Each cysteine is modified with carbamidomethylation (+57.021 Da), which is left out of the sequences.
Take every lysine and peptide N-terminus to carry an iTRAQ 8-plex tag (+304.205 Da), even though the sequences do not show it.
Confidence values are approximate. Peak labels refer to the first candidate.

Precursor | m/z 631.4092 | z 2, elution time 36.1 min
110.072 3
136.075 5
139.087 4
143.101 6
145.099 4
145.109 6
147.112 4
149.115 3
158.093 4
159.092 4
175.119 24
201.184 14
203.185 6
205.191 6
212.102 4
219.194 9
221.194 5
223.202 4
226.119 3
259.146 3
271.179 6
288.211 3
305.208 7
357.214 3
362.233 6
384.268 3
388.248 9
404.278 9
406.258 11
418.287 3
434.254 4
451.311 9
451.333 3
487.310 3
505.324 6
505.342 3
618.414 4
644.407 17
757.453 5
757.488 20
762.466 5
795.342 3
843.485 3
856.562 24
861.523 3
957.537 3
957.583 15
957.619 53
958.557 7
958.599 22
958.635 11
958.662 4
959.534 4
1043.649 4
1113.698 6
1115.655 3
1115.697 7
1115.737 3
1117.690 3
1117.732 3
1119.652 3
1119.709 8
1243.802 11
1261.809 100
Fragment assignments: {"175.119": "y1", "644.407": "y6", "757.488": "y7", "856.562": "y8", "406.258": "b1", "505.324": "b2", "618.414": "b3", "762.466": "b5", "861.523": "b6", "158.093": "y1-NH3", "271.179": "y2-NH3", "384.268": "y3-NH3", "487.310": "b2-H2O", "1261.809": "precursor", "357.214": "internal VIGS"}
Peptide call: TVIGSVLLR
How sure: 99%
Molecular formula: C50[13C]7H104N15[15N]O15
Calculated mass: 1260.8072 Da
Precursor error: -2.7 ppm
Bonds covered: 6 of 8
Taxon: Felis catus
Stretches of unproven order: G4-S5

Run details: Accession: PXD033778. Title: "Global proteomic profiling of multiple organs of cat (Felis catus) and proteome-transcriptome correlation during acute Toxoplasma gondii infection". The biological material was derived from Felis catus. The sample: time: 7 days post-infection. Digestion protease: trypsin. MS/MS acquired on TripleTOF 5600.